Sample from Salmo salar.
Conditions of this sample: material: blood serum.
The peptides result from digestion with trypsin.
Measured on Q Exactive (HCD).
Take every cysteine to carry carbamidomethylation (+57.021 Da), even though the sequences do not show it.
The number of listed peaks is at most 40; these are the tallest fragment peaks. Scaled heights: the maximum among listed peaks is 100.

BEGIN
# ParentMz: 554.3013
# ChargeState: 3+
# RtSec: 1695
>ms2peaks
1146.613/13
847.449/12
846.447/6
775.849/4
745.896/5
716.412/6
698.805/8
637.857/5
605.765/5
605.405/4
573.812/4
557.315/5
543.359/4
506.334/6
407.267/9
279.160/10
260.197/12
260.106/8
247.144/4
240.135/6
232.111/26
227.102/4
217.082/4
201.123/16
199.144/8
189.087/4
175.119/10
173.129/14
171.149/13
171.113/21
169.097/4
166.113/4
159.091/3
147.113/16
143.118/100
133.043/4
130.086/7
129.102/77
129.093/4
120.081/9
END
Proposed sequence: GLSEKPENSNVVFLK
ID confidence: 0.99
Elemental formula: C74H121N19O24 | Theoretical neutral mass: 1659.8832 Da | Cleavages seen: 8 of 14 | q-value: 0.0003 | Taxon: Salmo salar | Residues whose order the peaks leave open: G1-L2, S3-E4, P6-N10
Annotation: immonium F (120.081), y1-H2O (129.102), y1-NH3 (130.086), a2 (143.118), y1 (147.113), b2 (171.113), int(VV-CO) (171.149), int(LS-CO) (173.129), int(SE-CO) (189.087), int(VV) (199.144), int(LS) (201.123), int(SE) (217.082), int(PE) (227.102), b3-H2O (240.135), int(VF) (247.144), y2 (260.197), y3 (407.267), y4 (506.334), y10^2 (573.812), y5 (605.405), y11^2 (637.857), y13^2 (745.896), y10 (1146.613)